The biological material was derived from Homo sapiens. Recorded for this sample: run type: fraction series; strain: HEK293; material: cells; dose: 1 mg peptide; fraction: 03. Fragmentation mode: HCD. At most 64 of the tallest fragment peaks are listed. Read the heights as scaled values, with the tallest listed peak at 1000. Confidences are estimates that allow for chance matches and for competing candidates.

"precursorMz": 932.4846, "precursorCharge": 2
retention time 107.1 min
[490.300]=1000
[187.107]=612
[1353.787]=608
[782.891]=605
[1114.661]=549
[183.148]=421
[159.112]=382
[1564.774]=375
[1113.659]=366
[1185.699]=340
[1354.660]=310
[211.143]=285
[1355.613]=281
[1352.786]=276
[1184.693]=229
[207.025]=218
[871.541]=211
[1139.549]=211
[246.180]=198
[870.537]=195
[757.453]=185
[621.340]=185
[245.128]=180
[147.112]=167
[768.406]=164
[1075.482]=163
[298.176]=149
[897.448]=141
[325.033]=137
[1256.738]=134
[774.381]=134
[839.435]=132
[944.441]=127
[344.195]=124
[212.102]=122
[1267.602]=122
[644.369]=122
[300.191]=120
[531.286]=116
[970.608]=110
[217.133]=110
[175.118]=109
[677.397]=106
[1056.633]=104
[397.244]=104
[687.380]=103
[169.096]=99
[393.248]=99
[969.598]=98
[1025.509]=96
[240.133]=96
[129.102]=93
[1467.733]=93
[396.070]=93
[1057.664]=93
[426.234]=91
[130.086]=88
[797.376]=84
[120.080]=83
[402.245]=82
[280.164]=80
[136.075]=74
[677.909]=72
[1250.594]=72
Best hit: SVLPLSQNQEFMPFVK
Confidence: 99%
Also possible: none in contention
Chemical formula: C86H134N20O24S | Theoretical neutral mass: 1862.9601 Da | Matched intensity: 53% | Backbone bonds with an ion: 13 of 15 | Source protein: Glycine--tRNA ligase (GARS1, P41250) | Residues: 617-632 | Measured neutral mass: 1862.955 Da
Annotated peaks: 147.11: y1; 246.18: y2; 393.25: y3; 490.30: y4; 621.34: y5; 768.41: y6; 897.45: y7; 1025.51: y8; 1139.55: y9; 1267.60: y10; 1467.73: y12; 1564.77: y13; 782.89: y13²⁺; 839.44: y14²⁺; 187.11: b2; 300.19: b3; 397.24: b4; 129.10: y1-H2O; 130.09: y1-NH3; 774.38: y13-NH3²⁺; 169.10: b2-H2O; 159.11: a2; 183.15: internal LP-CO; 211.14: internal LP; 217.13: internal PF-CO; 245.13: internal PF; 280.16: internal PLS-H2O; 298.18: internal PLS; 344.20: internal PFV; 426.23: internal PLSQ; 120.08: Imm-F